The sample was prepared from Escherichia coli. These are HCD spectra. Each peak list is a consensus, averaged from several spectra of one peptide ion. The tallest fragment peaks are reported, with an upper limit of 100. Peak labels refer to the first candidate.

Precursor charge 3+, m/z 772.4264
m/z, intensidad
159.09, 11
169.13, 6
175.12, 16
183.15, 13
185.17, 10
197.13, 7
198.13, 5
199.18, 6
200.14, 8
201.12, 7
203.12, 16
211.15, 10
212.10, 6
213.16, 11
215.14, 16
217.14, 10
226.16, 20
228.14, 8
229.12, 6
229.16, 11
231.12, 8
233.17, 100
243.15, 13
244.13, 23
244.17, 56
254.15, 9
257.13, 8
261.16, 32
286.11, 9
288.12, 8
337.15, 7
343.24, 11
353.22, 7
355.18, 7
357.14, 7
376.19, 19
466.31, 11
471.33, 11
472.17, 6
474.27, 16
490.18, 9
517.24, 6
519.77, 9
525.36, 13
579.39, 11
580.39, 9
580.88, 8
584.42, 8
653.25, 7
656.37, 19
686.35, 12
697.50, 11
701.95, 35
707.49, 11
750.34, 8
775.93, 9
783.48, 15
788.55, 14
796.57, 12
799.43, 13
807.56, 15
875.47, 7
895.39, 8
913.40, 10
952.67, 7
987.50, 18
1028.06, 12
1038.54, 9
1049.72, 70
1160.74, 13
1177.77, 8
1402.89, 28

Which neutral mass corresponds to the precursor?
2314.257 Da, where the mass equals 3 times (m/z − 1.00728).

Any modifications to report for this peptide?
None to report.

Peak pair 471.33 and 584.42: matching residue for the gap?
A residue mass of 113.08, that of leucine or isoleucine (L/I), matches the observed gap of 113.09.

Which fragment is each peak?
244.17 y2 +PK, 343.24 y3 +V, 471.33 y4 +K, 584.42 y5 +I, 697.50 y6 +L, 796.57 y7 +V, 952.67 y9 +GV, 1049.72 y10 +P, 525.36 y10++, 1177.77 y11 +Q, 1402.89 y13 +PQ, 701.95 y13++, 783.48 y14++ +Y, 1028.06 y19++, 261.16 b2 +FL, 376.19 b3 +D, 750.34 b7, 913.40 b8 +Y, 226.16 y2-H2O, 1160.74 y11-NH3, 580.88 y11-NH3++, 895.39 b8-H2O, 233.17 a2, 169.13 int VP-CO, 185.17 int VL-CO, 197.13 int VP, 201.12 int LD-CO, 213.16 int VL, 229.12 int LD, 254.15 int PGV, 257.13 int QQ, 288.12 int TAD, 353.22 int PGVV, 466.31 int PGVVL, 517.24 int YPQQ, 579.39 int PGVVLI

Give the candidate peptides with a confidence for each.
1) FLDSTADYPQQPGVVLIKVPK: very high

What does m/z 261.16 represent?
The peak at m/z 261.16 comes from b2, that is, the first 2 residues (FL), charge 1+.

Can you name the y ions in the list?
y2, y3, y4, y5, y6, y7, y9, y10, y11, y13, y14 and y19.

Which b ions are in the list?
b2, b3, b7 and b8.

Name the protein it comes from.
Ribosomal RNA large subunit methyltransferase G (rlmG, P42596), residues 96 to 116.